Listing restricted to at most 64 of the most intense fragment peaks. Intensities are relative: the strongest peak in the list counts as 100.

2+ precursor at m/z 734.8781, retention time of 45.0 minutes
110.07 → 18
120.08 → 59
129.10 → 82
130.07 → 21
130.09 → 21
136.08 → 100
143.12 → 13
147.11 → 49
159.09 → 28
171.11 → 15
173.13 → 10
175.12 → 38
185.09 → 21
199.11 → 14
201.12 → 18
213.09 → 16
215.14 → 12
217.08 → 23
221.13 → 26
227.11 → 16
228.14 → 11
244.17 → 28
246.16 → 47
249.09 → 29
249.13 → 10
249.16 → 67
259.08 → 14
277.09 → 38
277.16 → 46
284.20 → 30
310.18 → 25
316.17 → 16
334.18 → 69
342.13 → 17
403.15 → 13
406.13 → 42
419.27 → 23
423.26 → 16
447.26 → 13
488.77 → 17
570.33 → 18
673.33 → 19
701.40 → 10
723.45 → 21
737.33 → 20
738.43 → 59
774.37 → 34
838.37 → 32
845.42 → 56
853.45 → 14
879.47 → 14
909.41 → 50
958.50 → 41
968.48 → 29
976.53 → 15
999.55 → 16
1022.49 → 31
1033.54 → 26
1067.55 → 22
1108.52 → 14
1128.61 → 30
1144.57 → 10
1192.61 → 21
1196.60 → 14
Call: YLGLLATGM[+15.9949]TADAR (prob. 0.99)
Modifications: oxidation on M9
Molecular formula: C63H105N17O21S
Calculated mass: 1467.7392 Da
Share of listed intensity explained: 44%
Cleavages seen: 8 of 13
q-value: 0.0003
Precursor neutral mass: 1467.742 Da
Residues whose order the peaks leave open: Y1-L2, G8-D12
Annotated peaks: immonium Y = 136.08, y1 = 175.12, y2 = 246.16, a2 = 249.16, b2 = 277.16, int. LGL = 284.20, b3-H2O = 316.17, b3 = 334.18, a4 = 419.27, b4 = 447.26, y7-CH4SO = 673.33, y7 = 737.33, y8-CH4SO = 774.37, y8 = 838.37, y9-CH4SO = 845.42, y9 = 909.41, y10-CH4SO = 958.50, y10 = 1022.49, y12-CH4SO = 1128.61, y12 = 1192.61

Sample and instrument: The sample was digested using trypsin. Fragmentation was done with HCD.